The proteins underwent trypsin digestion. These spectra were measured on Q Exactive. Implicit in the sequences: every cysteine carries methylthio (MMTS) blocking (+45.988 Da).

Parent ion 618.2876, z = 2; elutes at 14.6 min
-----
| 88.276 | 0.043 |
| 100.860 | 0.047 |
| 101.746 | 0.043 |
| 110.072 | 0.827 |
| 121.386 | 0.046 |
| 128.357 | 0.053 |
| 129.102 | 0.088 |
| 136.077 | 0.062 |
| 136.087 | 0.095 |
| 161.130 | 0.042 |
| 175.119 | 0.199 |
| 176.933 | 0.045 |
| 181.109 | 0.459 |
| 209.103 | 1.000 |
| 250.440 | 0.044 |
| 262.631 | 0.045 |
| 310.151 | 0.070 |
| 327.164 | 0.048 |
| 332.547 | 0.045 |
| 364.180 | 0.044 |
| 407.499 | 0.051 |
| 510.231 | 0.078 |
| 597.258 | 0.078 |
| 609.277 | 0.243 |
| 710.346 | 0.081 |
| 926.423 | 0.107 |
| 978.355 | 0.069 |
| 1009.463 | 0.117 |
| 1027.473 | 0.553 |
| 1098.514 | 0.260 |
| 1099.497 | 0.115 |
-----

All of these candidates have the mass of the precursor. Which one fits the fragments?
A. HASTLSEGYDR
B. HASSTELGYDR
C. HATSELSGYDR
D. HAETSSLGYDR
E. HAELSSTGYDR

Option C: HATSELSGYDR.

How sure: high
What each peak is:
- 209.10: b2
- 110.07: immonium H
- 1027.47: y9
- 181.11: a2
- 1098.51: y10
- 609.28: precursor-H2O^2
- 175.12: y1
- 1009.46: y9-H2O
- 926.42: y8
- 710.35: y6
- 510.23: y4
- 597.26: y5
- 310.15: b3
- 136.08: immonium Y